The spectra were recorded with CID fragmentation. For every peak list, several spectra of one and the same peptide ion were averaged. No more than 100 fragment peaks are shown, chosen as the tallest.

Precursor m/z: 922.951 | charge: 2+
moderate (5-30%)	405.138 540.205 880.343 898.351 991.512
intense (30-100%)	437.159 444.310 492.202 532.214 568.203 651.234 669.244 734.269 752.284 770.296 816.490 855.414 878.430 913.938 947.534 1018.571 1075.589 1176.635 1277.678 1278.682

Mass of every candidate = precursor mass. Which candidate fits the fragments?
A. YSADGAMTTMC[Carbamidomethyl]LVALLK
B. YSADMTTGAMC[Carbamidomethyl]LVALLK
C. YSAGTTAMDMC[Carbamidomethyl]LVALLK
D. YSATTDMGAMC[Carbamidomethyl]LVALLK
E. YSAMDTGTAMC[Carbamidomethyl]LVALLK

Select B (YSADMTTGAMC[Carbamidomethyl]LVALLK). How many b and y ions match? 5 for A, 12 for B, 4 for C, 7 for D and 9 for E.

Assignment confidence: high, 99%
Assignments: 405.138 SADM internal; 437.159 b4; 444.310 y4; 540.205 a5; 568.203 b5; 651.234 b6-H2O; 669.244 b6; 752.284 b7-H2O; 770.296 b7; 816.490 y7; 880.343 b9-H2O; 898.351 b9; 913.938 prec-H2O++; 947.534 y8; 1018.571 y9; 1075.589 y10; 1176.635 y11; 1277.678 y12; 1278.682 y12 M+1